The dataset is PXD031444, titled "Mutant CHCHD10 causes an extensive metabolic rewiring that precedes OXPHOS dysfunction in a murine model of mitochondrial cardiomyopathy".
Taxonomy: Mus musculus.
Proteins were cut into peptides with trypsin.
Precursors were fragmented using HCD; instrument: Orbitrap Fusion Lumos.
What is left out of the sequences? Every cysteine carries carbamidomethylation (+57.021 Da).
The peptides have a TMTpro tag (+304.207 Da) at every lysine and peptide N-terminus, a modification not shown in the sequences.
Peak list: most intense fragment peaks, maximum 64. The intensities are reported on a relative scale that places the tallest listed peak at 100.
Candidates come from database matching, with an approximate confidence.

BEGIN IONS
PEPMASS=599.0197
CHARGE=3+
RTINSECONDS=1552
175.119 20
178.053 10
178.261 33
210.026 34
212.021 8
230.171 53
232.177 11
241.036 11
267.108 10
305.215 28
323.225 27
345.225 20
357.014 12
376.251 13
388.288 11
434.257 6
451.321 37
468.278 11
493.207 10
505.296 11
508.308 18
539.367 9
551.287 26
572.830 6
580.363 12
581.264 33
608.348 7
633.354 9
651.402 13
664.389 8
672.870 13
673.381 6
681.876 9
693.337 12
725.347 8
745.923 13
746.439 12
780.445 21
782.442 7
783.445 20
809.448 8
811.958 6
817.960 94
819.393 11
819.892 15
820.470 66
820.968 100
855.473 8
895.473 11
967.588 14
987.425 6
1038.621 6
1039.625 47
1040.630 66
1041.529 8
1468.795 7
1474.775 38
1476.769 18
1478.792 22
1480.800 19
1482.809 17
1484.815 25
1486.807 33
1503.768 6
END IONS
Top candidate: YKDEAEK, 90%
Theoretical neutral mass: 1794.0345 Da | Mass error: +1.5 ppm | Matched intensity: 14% | Precursor neutral mass: 1794.037 Da | Order not fixed by the main ion series: none
Ions assigned: whole tag 305.22; y1 451.32; b1 468.28; b3++ 508.31; b4++ 572.83; y2 580.36; b5++ 608.35; y3 651.40; y6++ 664.39; b6++ 672.87; y4 780.45; y5 895.47